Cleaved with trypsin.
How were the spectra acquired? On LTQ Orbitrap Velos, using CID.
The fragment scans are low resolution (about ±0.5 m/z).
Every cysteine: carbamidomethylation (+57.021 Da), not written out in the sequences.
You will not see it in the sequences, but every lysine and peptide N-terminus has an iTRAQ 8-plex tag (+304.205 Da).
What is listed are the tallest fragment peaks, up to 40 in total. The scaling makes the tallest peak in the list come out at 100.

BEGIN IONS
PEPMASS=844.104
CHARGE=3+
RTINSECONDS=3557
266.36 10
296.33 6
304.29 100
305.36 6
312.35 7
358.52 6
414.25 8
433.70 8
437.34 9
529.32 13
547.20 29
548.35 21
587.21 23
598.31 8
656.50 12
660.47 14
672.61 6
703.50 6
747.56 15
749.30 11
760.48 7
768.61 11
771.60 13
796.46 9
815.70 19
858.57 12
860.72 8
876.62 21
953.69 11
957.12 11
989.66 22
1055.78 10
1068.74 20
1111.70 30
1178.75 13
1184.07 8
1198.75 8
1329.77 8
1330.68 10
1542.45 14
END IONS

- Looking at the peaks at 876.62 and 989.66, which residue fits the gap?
  Observed 113.04, residue mass 113.08, matched to leucine or isoleucine (L/I).

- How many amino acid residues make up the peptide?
  Number of residues: 19.

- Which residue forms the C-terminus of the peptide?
  Arginine (R)

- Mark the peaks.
  304.29 y2
660.47 y5
747.56 y6
876.62 y7
989.66 y8
768.61 b4
1111.70 b7
1329.77 b9
771.60 b11^2
1178.75 b18^2
414.25 y3-18
529.32 y4-18
858.57 y7-18
656.50 b9-18^2

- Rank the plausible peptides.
  QSFTVEDFALVLESIDQER
Assignment confidence: high, 99%
Runners-up: none found